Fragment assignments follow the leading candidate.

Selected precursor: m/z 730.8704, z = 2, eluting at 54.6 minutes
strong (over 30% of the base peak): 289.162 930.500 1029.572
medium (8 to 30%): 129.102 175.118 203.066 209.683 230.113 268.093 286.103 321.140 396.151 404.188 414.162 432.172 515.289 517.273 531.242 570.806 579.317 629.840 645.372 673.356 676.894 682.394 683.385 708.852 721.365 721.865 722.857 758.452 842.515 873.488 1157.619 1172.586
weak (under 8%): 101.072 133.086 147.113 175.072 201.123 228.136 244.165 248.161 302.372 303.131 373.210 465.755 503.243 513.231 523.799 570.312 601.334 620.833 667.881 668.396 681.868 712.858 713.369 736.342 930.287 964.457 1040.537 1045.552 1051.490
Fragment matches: {"175.118": "y1 +R", "289.162": "y3 +GG", "404.188": "y4 +D", "517.273": "y5 +L", "645.372": "y6 +K", "758.452": "y7 +L", "873.488": "y8 +D", "930.500": "y9 +G", "465.755": "y9^2+", "1029.572": "y10 +V", "515.289": "y10^2+", "1157.619": "y11 +Q", "579.317": "y11^2+", "629.840": "y12^2+ +T", "673.356": "y13^2+ +S", "203.066": "b2 +DS", "432.172": "b4 +TQ", "531.242": "b5 +V", "1172.586": "b11", "570.312": "y11-H2O^2+", "570.806": "y11-NH3^2+", "620.833": "y12-H2O^2+", "286.103": "b3-H2O", "414.162": "b4-H2O", "513.231": "b5-H2O", "1040.537": "b10-NH3", "175.072": "a2", "503.243": "a5", "721.865": "p-H2O^2+", "228.136": "internal QV", "230.113": "internal TQ", "101.072": "immonium Q"}
Ranked matches: {"DSTQVGDLKLDGGR": "firm"}
Modified residues: none; Formula: C59H101N19O24; Theoretical neutral mass: 1459.7267 Da; Error: -0.3 ppm; Protein match: CDK5 and ABL1 enzyme substrate 1 (CABLES1, Q8TDN4); Stretches of unproven order: none

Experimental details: The origin of the sample is Homo sapiens. Conditions of this sample: material: cultured breast cancer cells. Digestion protease: trypsin. The fragments were produced by HCD.